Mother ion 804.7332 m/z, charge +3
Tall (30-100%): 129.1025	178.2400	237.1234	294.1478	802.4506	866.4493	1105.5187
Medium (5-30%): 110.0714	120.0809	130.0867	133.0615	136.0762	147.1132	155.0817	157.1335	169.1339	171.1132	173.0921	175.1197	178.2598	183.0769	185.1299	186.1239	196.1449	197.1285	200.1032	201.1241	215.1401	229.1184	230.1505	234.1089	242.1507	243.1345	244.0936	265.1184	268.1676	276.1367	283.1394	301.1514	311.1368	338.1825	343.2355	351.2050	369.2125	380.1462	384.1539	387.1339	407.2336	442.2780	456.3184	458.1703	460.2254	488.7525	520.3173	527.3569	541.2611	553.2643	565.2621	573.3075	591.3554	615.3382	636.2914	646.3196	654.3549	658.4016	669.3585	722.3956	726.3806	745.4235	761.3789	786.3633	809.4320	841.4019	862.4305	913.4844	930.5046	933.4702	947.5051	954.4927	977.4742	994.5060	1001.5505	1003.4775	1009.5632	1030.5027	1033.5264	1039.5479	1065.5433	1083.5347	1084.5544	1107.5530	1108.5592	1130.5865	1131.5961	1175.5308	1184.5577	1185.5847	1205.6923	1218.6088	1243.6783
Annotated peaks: {"147.1132": "y(1)+", "294.1478": "y(2)+", "407.2336": "y(3)+", "520.3173": "y(4)+", "591.3554": "y(5)+", "722.3956": "y(6)+", "809.4320": "y(7)+", "866.4493": "y(8)+", "994.5060": "y(9)+", "1065.5433": "y(10)+", "265.1184": "b(2)+", "380.1462": "b(3)+", "565.2621": "b(5)+", "283.1394": "b(5)++", "761.3789": "b(7)+", "862.4305": "b(8)+", "933.4702": "b(9)+", "1105.5187": "b(11)+", "553.2643": "b(11)++", "1218.6088": "b(12)+", "1003.4775": "b(20)++", "129.1025": "y(1)-H2O+", "130.0867": "y(1)-NH3+", "230.1505": "y(2)-CH4SO+", "276.1367": "y(2)-H2O+", "343.2355": "y(3)-CH4SO+", "456.3184": "y(4)-CH4SO+", "527.3569": "y(5)-CH4SO+", "658.4016": "y(6)-CH4SO+", "802.4506": "y(8)-CH4SO+", "930.5046": "y(9)-CH4SO+", "977.4742": "y(9)-NH3+", "488.7525": "y(9)-H2O++", "1001.5505": "y(10)-CH4SO+", "1130.5865": "y(11)-CH4SO+", "1243.6783": "y(12)-CH4SO+", "237.1234": "a(2)+", "155.0817": "TA-H2O internal", "157.1335": "AL-CO internal", "169.1339": "PV-CO internal", "173.0921": "TA internal", "185.1299": "AL internal", "186.1239": "GK internal", "197.1285": "PV internal", "200.1032": "AQ internal", "201.1241": "VT internal", "215.1401": "LE-CO internal", "229.1184": "DL internal", "243.1345": "LE internal", "244.0936": "AGD internal", "301.1514": "DGK internal", "369.2125": "PVTA internal", "541.2611": "PVTAGD internal", "136.0762": "immonium Y", "1131.5961": "y(11)-CH4SO+ iso1"}
Assignment: TYDGKPVTAGDLEAQGSMALLM[+15.9949]K
How sure: 99%
Share of listed intensity explained: 64%
Bonds covered: 18 of 22
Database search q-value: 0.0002
Observed mass: 2411.178 Da
Specificity: one end was not made by the enzyme
Order not fixed by the main ion series: T1-Y2, G4-K5, P6-V7, G10-D11

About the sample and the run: The sample material stems from Moorella thermoacetica ATCC 39073. Conditions of this sample: strain: ATCC 39073. The protease used was trypsin. Instrument: Orbitrap Fusion Lumos (fragmentation by HCD).